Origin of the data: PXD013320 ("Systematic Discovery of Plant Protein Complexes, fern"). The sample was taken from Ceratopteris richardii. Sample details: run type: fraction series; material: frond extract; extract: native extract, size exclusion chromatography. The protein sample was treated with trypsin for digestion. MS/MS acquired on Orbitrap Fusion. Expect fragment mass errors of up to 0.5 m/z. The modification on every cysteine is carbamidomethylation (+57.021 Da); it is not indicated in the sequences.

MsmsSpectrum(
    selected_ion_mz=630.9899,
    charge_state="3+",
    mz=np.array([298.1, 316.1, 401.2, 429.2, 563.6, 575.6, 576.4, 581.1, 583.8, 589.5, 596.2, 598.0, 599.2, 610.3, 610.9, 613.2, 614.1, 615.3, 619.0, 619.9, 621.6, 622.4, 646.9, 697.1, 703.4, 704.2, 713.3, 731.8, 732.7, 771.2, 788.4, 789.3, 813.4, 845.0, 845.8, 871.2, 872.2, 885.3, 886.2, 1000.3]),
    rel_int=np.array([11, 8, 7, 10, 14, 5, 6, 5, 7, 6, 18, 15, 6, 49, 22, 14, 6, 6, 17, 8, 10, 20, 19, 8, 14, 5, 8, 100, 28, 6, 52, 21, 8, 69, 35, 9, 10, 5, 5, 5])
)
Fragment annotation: 596.2: y4+, 697.1: y5+, 646.9: y11++, 703.4: y12++, 731.8: y13++, 788.4: y14++, 845.0: y15++, 563.6: y15+++, 316.1: b3+, 429.2: b4+, 598.0: b12++, 298.1: b3-H2O+
Candidate: TTLLGLTSNHGVTEYER - almost certain
Chemical formula: C81H131N23O29 | Intensity explained: 50% | Backbone bonds with an ion: 7 of 16 | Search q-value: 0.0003 | From protein: lactoylglutathione lyase (KP509_31G063600, A0A8T2QYQ6) | Location: 201-217 | Precursor neutral mass: 1889.948 Da | Residues the ladder does not order: T7-V12, E14-R17